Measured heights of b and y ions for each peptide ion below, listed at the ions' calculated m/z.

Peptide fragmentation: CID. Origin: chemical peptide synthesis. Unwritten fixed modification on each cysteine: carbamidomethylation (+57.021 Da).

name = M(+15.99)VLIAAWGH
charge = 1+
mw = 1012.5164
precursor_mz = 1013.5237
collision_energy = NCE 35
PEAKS
360.195 = 8% <b3>
399.178 = 39% <y3>
470.215 = 25% <y4>
473.279 = 8% <b4>
541.252 = 59% <y5>
544.316 = 19% <b5>
615.353 = 24% <b6>
654.336 = 33% <y6>
767.420 = 49% <y7>
801.433 = 88% <b7>
858.454 = 100% <b8>
866.488 = 3% <y8>
END

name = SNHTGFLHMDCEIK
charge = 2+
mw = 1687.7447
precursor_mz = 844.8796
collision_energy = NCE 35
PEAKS
260.197 = 7% <y2>
339.141 = 8% <b3>
379.185 = 2% <b7++>
389.239 = 1% <y3>
440.189 = 9% <b4>
497.210 = 4% <b5>
549.270 = 44% <y4>
570.748 = 3% <b10++>
625.289 = 2% <y10++>
644.279 = 17% <b6>
650.763 = 4% <b11++>
664.297 = 28% <y5>
675.813 = 16% <y11++>
715.285 = 53% <b12++>
744.342 = 100% <y12++>
757.363 = 39% <b7>
771.827 = 65% <b13++>
795.338 = 40% <y6>
801.364 = 9% <y13++>
894.422 = 22% <b8>
932.396 = 72% <y7>
1025.462 = 16% <b9>
1045.480 = 45% <y8>
1140.489 = 47% <b10>
1192.549 = 19% <y9>
1249.570 = 67% <y10>
1300.520 = 4% <b11>
1350.618 = 48% <y11>
1429.562 = 25% <b12>
1487.677 = 3% <y12>
1542.646 = 12% <b13>
END

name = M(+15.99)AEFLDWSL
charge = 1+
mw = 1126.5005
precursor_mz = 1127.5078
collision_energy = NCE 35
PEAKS
348.122 = 3% <b3>
405.213 = 1% <y3>
495.191 = 7% <b4>
520.240 = 2% <y4>
608.275 = 15% <b5>
633.324 = 4% <y5>
723.302 = 30% <b6>
780.393 = 9% <y6>
909.435 = 100% <y7>
980.472 = 2% <y8>
996.413 = 59% <b8>
END

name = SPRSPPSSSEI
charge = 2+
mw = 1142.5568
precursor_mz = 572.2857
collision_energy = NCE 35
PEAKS
261.145 = 3% <y2>
341.193 = 5% <b3>
348.177 = 6% <y3>
398.701 = 5% <b8++>
428.225 = 13% <b4>
435.209 = 2% <y4>
442.217 = 6% <b9++>
480.243 = 9% <y9++>
506.738 = 100% <b10++>
525.278 = 4% <b5>
528.770 = 3% <y10++>
619.293 = 7% <y6>
622.331 = 2% <b6>
709.363 = 11% <b7>
716.346 = 12% <y7>
796.395 = 19% <b8>
803.378 = 5% <y8>
883.427 = 13% <b9>
959.479 = 1% <y9>
1012.469 = 9% <b10>
END

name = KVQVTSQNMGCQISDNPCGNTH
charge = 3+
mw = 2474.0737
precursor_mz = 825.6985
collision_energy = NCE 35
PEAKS
257.124 = 2% <y2>
343.140 = 5% <y6++>
356.229 = 3% <b3>
371.167 = 1% <y3>
400.161 = 2% <y7++>
428.189 = 9% <y4>
455.298 = 11% <b4>
501.191 = 5% <y9++>
508.763 = 2% <b9++>
537.274 = 2% <b10++>
556.345 = 10% <b5>
557.733 = 8% <y10++>
588.219 = 6% <y5>
617.289 = 6% <b11++>
621.762 = 4% <y11++>
643.377 = 5% <b6>
681.319 = 27% <b12++>
685.272 = 65% <y6>
701.777 = 6% <y12++>
730.288 = 21% <y13++>
737.861 = 93% <b13++>
771.436 = 8% <b7>
781.377 = 25% <b14++>
795.808 = 9% <y14++>
799.315 = 22% <y7>
838.890 = 7% <b15++>
852.830 = 5% <y15++>
885.479 = 8% <b8>
895.912 = 71% <b16++>
914.342 = 24% <y8>
916.859 = 5% <y16++>
944.438 = 5% <b17++>
960.375 = 14% <y17++>
1001.374 = 100% <y9>
1010.899 = 14% <y18++>
1016.519 = 16% <b9>
1024.453 = 14% <b18++>
1052.964 = 4% <b19++>
1060.433 = 5% <y19++>
1073.541 = 4% <b10>
1109.986 = 12% <b20++>
1114.458 = 14% <y10>
1124.462 = 3% <y20++>
1160.509 = 4% <b21++>
1233.571 = 6% <b11>
1242.517 = 4% <y11>
1361.630 = 6% <b12>
1459.569 = 3% <y13>
1474.714 = 3% <b13>
END

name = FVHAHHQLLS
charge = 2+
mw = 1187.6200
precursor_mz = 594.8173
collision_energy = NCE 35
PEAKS
219.134 = 2% <y2>
384.203 = 3% <b3>
429.212 = 16% <b7++>
455.240 = 2% <b4>
460.277 = 2% <y4>
471.749 = 26% <y8++>
485.754 = 71% <b8++>
521.283 = 2% <y9++>
542.296 = 100% <b9++>
729.358 = 5% <b6>
734.394 = 2% <y6>
805.432 = 4% <y7>
857.417 = 5% <b7>
942.490 = 3% <y8>
970.501 = 5% <b8>
END

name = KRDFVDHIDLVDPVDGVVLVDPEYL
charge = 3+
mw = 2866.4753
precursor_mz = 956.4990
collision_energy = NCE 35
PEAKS
295.165 = 2% <y2>
323.687 = 1% <b5++>
381.201 = 1% <b6++>
424.208 = 1% <y3>
506.272 = 3% <b8++>
521.261 = 15% <y4>
547.299 = 1% <b4>
563.786 = 4% <b9++>
620.328 = 4% <b10++>
636.288 = 10% <y5>
646.367 = 2% <b5>
669.862 = 7% <b11++>
727.375 = 26% <b12++>
735.356 = 3% <y6>
761.394 = 6% <b6>
775.902 = 3% <b13++>
825.436 = 26% <b14++>
848.440 = 8% <y7>
882.949 = 19% <b15++>
898.453 = 4% <b7>
911.460 = 7% <b16++>
947.508 = 13% <y8>
960.994 = 2% <b17++>
1010.529 = 28% <b18++>
1011.537 = 4% <b8>
1046.577 = 2% <y9>
1067.071 = 17% <b19++>
1103.598 = 4% <y10>
1111.565 = 2% <y20++>
1116.605 = 78% <b20++>
1126.564 = 3% <b9>
1161.099 = 2% <y21++>
1174.118 = 100% <b21++>
1218.625 = 2% <y11>
1222.645 = 2% <b22++>
1234.633 = 2% <y22++>
1287.166 = 54% <b23++>
1292.147 = 1% <y23++>
1317.694 = 1% <y12>
1338.716 = 1% <b11>
1368.698 = 12% <b24++>
1370.197 = 8% <y24++>
1414.746 = 5% <y13>
1453.743 = 4% <b12>
1529.773 = 3% <y14>
END

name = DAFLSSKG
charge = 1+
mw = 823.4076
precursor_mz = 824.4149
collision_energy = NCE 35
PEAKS
291.166 = 22% <y3>
334.140 = 100% <b3>
378.198 = 59% <y4>
447.224 = 62% <b4>
491.282 = 35% <y5>
534.256 = 48% <b5>
621.288 = 33% <b6>
638.351 = 36% <y6>
709.388 = 86% <y7>
749.383 = 16% <b7>
END

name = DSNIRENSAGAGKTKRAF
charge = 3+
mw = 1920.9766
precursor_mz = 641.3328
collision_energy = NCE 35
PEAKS
311.687 = 3% <y5++>
358.172 = 3% <b6++>
375.735 = 5% <y6++>
393.224 = 12% <y3>
404.245 = 23% <y7++>
430.193 = 5% <b4>
439.764 = 18% <y8++>
458.710 = 12% <b8++>
468.275 = 25% <y9++>
494.228 = 3% <b9++>
503.793 = 15% <y10++>
521.319 = 30% <y4>
522.739 = 10% <b10++>
547.309 = 12% <y11++>
558.257 = 8% <b11++>
586.294 = 33% <b5>
604.331 = 33% <y12++>
622.367 = 100% <y5>
650.816 = 5% <b13++>
668.852 = 8% <y13++>
701.339 = 12% <b14++>
715.337 = 5% <b6>
746.903 = 12% <y14++>
750.462 = 20% <y6>
765.387 = 8% <b15++>
803.445 = 5% <y15++>
807.484 = 55% <y7>
829.380 = 8% <b7>
843.438 = 3% <b16++>
860.466 = 12% <y16++>
878.521 = 8% <y8>
916.412 = 15% <b8>
935.542 = 33% <y9>
987.449 = 18% <b9>
1006.579 = 3% <y10>
1044.470 = 15% <b10>
1115.508 = 28% <b11>
1172.529 = 18% <b12>
END

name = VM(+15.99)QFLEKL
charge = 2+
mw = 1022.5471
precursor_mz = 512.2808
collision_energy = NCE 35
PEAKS
247.111 = 24% <b2>
260.197 = 48% <y2>
375.170 = 15% <b3>
389.239 = 35% <y3>
446.733 = 57% <b7++>
462.747 = 41% <y7++>
502.324 = 65% <y4>
522.238 = 10% <b4>
635.322 = 33% <b5>
649.392 = 29% <y5>
764.365 = 100% <b6>
777.451 = 97% <y6>
892.460 = 22% <b7>
924.486 = 10% <y7>
END

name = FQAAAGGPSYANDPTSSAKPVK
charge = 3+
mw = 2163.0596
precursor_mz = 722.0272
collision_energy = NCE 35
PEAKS
276.134 = 7% <b2>
347.171 = 4% <b3>
418.208 = 3% <b4>
457.769 = 3% <y9++>
489.246 = 4% <b5>
689.354 = 1% <y13++>
781.396 = 7% <y15++>
809.907 = 11% <y16++>
838.418 = 44% <y17++>
873.936 = 35% <y18++>
909.455 = 20% <y19++>
911.424 = 2% <b19++>
914.531 = 4% <y9>
944.974 = 100% <y20++>
959.950 = 2% <b20++>
1029.557 = 1% <y10>
END

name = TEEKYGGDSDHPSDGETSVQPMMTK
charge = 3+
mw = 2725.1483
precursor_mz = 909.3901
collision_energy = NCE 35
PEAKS
360.140 = 8% <b3>
379.201 = 5% <y3>
461.230 = 2% <y8++>
484.204 = 2% <b9++>
488.235 = 7% <b4>
510.241 = 3% <y4>
511.754 = 3% <y9++>
541.717 = 1% <b10++>
576.275 = 3% <y10++>
604.786 = 4% <y11++>
607.294 = 53% <y5>
610.247 = 17% <b11++>
651.298 = 19% <b5>
658.773 = 5% <b12++>
662.300 = 3% <y12++>
702.289 = 7% <b13++>
705.816 = 5% <y13++>
708.320 = 8% <b6>
735.353 = 14% <y6>
754.342 = 66% <y14++>
759.803 = 43% <b14++>
765.341 = 6% <b7>
788.313 = 5% <b15++>
822.871 = 27% <y15++>
834.421 = 22% <y7>
852.835 = 22% <b16++>
880.368 = 31% <b8>
921.453 = 12% <y8>
923.901 = 28% <y17++>
946.874 = 7% <b18++>
981.414 = 6% <y18++>
996.409 = 11% <b19++>
1009.925 = 16% <y19++>
1022.501 = 27% <y9>
1038.436 = 87% <y20++>
1060.438 = 55% <b20++>
1082.427 = 23% <b10>
1108.964 = 3% <b21++>
1119.968 = 100% <y21++>
1151.543 = 4% <y10>
1174.485 = 13% <b22++>
1184.015 = 20% <y22++>
1208.565 = 41% <y11>
1219.486 = 48% <b11>
1240.005 = 15% <b23++>
1248.536 = 13% <y23++>
1290.529 = 8% <b24++>
1323.592 = 15% <y12>
1410.624 = 8% <y13>
1507.677 = 27% <y14>
1518.598 = 2% <b14>
1575.619 = 1% <b15>
1644.736 = 2% <y15>
END